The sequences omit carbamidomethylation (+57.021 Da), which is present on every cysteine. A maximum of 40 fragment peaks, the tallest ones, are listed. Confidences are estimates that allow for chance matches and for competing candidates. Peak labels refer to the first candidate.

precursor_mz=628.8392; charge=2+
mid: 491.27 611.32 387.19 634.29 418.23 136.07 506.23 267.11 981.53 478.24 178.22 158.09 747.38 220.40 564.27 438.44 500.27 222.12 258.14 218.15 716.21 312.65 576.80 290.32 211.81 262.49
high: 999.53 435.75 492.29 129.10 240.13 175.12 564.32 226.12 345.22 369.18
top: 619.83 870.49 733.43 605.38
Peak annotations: y1-NH3 at 158.09, y1 at 175.12, b2-H2O at 240.13, b2 at 258.14, int. EH at 267.11, y3 at 345.22, b3-H2O at 369.18, b3 at 387.19, y7^2 at 435.75, y8-H2O^2 at 491.27, y4 at 492.29, y8^2 at 500.27, b4-H2O at 506.23, y9^2 at 564.32, y5 at 605.38, prec-H2O^2 at 619.83, b5-H2O at 634.29, y6 at 733.43, b6-H2O at 747.38, y7 at 870.49, y8-H2O at 981.53, y8 at 999.53
Best candidate: EKEHQIFGIR
Confidence in the match: almost certain
Other candidates: n/a
Formula: C56H89N17O16
Monoisotopic mass: 1255.6673 Da
Precursor mass error: -2.8 ppm
Bond coverage: 8 of 9
Source protein: RNA methyltransferase, TrmH family, group 3 (Fjoh_0406, A5FMX4)
Species: Flavobacterium johnsoniae
Observed mass: 1255.664 Da
Residues whose order the peaks leave open: G8-I9

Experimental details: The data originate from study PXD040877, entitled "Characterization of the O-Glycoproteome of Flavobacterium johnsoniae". The sample was obtained from Flavobacterium johnsoniae UW101. Sample conditions: strain: UW101; extract: SDS-PAGE gel bands, trypsin digest. Peptides were generated by digestion with trypsin. The instrument used was Orbitrap Fusion Lumos.